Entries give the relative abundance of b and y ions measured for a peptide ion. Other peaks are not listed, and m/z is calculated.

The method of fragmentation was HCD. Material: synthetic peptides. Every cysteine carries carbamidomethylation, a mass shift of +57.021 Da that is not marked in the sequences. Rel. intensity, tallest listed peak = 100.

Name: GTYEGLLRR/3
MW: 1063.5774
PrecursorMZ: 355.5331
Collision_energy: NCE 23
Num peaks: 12
159.076 6 b2
175.119 2 y1
222.656 1 y3^2+
279.198 1 y4^2+
307.708 11 y5^2+
372.230 22 y6^2+
444.304 1 y3
445.740 1 b8^2+
453.761 100 y7^2+
504.285 1 y8^2+
614.410 1 y5
743.452 1 y6

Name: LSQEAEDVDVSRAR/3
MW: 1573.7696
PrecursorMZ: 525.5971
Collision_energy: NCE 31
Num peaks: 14
175.119 26 y1
201.123 27 b2
294.682 17 y5^2+
329.182 6 b3
352.196 6 y6^2+
401.730 31 y7^2+
458.225 8 b4
459.244 23 y8^2+
523.765 22 y9^2+
559.283 62 y10^2+
588.358 8 y5
623.805 78 y11^2+
687.834 54 y12^2+
731.350 100 y13^2+

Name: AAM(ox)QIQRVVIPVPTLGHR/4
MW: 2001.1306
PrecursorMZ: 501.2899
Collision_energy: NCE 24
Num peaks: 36
143.081 8 b2
175.119 3 y1
241.645 2 y4^2+
290.117 2 b3
312.178 1 y2
340.696 100 y6^2+
369.199 16 y3
408.213 6 b7^2+
418.175 2 b4
438.756 19 y8^2+
448.614 1 y12^3+
457.747 19 b8^2+
482.283 17 y4
491.300 4 y13^3+
495.298 13 y9^2+
507.282 60 b9^2+
528.995 2 y14^3+
531.260 2 b5
544.832 2 y10^2+
563.824 63 b10^2+
571.681 5 y15^3+
583.331 14 y5
612.350 21 b11^2+
620.693 10 y16^3+
644.372 4 y17^3+
661.884 6 b12^2+
680.384 67 y6
736.446 1 y13^2+
760.935 1 b14^2+
779.452 2 y7
817.477 4 b15^2+
876.505 9 y8
914.488 2 b8
989.589 1 y9
1013.556 10 b9
1126.640 11 b10